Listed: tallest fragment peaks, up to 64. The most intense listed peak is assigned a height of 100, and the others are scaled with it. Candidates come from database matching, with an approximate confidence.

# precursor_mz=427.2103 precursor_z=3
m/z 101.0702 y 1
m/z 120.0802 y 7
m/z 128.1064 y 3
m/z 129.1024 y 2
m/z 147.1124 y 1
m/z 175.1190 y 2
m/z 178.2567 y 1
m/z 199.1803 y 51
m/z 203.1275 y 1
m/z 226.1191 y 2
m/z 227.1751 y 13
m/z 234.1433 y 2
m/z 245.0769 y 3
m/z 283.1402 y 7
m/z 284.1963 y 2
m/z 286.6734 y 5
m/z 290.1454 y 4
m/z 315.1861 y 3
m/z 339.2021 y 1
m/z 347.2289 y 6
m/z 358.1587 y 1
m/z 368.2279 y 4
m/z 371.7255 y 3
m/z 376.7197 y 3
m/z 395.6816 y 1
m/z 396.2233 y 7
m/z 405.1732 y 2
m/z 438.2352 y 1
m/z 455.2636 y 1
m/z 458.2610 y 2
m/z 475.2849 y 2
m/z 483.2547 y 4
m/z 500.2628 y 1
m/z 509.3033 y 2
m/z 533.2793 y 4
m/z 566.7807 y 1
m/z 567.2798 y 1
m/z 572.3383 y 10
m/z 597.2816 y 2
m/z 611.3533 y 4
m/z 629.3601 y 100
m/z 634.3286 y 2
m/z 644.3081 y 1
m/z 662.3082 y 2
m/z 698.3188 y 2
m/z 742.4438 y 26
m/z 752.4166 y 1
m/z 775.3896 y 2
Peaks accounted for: y1 +R = 175.1190, y2 +D = 290.1454, y3 +D = 405.1732, y5 +KE = 662.3082, y6 +L = 775.3896, b7^2+ = 438.2352, y5-H2O = 644.3081, immonium F = 120.0802
Peptide: LFEDLKEDDR
Reliability: high
Modified residues: none | Molecular formula: C55H86N14O21 | Calculated mass: 1278.6092 Da | Mass error: -0.1 ppm | Matched intensity: 7% | Backbone bonds with an ion: 5 of 9 | Neutral mass: 1278.609 Da

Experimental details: Recorded for this sample: organism: Saccharomyces cerevisiae. Peptides were produced with trypsin as the protease. Fragmentation type: HCD.